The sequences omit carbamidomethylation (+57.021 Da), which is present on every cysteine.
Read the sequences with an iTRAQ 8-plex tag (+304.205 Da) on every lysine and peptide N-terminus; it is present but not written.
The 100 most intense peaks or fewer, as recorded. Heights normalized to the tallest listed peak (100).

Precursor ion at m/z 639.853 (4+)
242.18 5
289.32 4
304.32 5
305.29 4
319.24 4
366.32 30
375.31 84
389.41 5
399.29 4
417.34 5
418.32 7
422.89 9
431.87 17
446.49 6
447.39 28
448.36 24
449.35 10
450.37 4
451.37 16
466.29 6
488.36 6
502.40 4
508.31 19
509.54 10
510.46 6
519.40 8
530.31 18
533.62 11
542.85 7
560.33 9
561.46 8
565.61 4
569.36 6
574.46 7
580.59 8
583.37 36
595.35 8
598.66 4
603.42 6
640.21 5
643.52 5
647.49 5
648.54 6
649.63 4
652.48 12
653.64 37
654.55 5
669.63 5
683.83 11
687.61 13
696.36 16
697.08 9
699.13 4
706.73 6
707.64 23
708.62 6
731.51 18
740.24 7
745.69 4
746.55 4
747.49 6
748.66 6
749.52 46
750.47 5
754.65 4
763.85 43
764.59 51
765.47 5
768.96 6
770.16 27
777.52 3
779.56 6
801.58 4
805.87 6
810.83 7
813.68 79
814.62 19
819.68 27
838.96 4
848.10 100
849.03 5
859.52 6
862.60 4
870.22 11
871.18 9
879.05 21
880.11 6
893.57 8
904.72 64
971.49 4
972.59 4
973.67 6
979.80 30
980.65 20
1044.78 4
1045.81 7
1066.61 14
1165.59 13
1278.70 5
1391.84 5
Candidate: TIEECEVILM(ox)VGLPGSGK [0.99]
Formula: C97[13C]14H190N26[15N]2O35S2; Calculated mass: 2555.3800 Da; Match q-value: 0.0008; Protein match: Heterogeneous nuclear ribonucleoprotein U-like protein 2 (Hnrnpul2, A6HZV0); Location: 459-476
Peaks accounted for: 375.31: y5(2+), 431.87: y6(2+), 451.37: y1, 508.31: y2, 519.40: b2, 583.37: y9(2+), 595.35: y3, 648.54: b3, 652.48: y4, 687.61: b9-18(2+) or y11-18(2+), 696.36: y11(2+) or b9(2+), 731.51: y5-18, 749.52: y5, 750.47: y5 M+1, 770.16: b10(2+), 777.52: b4, 819.68: b11(2+), 848.10: b12(2+), 862.60: y6, 904.72: b13(2+), 1066.61: b6, 1165.59: b7 or y9

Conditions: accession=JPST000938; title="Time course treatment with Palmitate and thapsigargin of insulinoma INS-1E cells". Sample: Rattus rattus. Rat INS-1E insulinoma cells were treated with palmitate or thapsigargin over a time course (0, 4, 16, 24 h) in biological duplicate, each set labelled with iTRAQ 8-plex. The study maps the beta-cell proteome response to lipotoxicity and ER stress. Proteins digested, iTRAQ 8-plex labelled, pooled, fractionated by liquid chromatography (fractions each run separately), analysed by LC-MS/MS on LTQ Orbitrap Velos. Recorded for this sample: material: INS-1E insulinoma cells; strain: INS-1E. The protein sample was treated with trypsin for digestion. The mass spectrometer used was LTQ Orbitrap Velos, with CID as the fragmentation method. Low-resolution MS/MS; allow 0.5 m/z on fragment masses.